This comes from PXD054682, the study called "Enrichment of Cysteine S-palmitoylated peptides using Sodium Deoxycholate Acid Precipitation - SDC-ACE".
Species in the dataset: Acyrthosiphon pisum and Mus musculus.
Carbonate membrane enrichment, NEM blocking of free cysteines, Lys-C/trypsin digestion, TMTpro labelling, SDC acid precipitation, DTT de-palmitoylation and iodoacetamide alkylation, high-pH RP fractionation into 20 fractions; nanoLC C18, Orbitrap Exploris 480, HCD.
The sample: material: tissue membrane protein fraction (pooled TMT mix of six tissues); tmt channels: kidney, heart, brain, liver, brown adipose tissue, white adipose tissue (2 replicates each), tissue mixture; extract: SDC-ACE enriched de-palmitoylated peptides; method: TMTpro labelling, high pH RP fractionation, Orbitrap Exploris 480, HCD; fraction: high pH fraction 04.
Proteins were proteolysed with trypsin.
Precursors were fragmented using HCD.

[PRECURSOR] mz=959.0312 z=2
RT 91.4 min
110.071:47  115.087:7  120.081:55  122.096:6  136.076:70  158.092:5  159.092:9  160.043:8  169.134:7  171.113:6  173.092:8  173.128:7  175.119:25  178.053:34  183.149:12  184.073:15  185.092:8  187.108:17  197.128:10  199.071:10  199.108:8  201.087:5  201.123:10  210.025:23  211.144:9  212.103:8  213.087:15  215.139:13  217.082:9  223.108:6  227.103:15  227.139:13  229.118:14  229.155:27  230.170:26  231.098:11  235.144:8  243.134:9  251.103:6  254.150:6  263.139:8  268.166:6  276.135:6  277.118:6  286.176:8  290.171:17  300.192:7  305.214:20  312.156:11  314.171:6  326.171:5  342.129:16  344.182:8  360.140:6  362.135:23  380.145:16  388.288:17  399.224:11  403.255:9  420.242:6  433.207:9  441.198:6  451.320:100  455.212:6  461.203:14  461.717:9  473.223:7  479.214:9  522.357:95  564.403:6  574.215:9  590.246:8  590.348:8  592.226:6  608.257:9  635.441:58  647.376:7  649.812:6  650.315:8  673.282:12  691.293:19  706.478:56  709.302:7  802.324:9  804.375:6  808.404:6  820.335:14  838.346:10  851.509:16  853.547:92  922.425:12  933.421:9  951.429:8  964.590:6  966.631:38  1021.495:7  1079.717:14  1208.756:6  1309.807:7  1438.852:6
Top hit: ESYVETELIFALAK[TMTpro]
Confidence: 0.99
Close rivals: nothing close
Chemical formula: C83[13C]7H142N16[15N]2O27
Calculated monoisotopic mass: 1916.0467 Da
Stretches of unproven order: E1-S2
Ions assigned: 120.081: imm F; 136.076: imm Y; 199.071: b2-H2O; 201.123: int. VE-CO; 213.087: int. ET-H2O; 215.139: int. EL-CO; 217.082: b2; 223.108: int. SY-CO; 229.118: int. VE; 231.098: int. ET; 235.144: int. YV-CO; 243.134: int. EL; 251.103: int. SY; 263.139: int. YV; 305.214: cleaved tag; 326.171: int. TEL-H2O; 342.129: int. ETE-H2O; 344.182: int. TEL; 360.140: int. ETE; 362.135: b3-H2O; 380.145: b3; 451.320: y1; 461.203: b4-H2O; 473.223: int. ETEL; 479.214: b4; 522.357: y2; 590.246: b5-H2O; 608.257: b5; 635.441: y3; 691.293: b6-H2O; 706.478: y4; 709.302: b6; 820.335: b7-H2O; 838.346: b7; 853.547: y5; 933.421: b8-H2O; 951.429: b8; 966.631: y6; 1079.717: y7; 1208.756: y8; 1309.807: y9; 1438.852: y10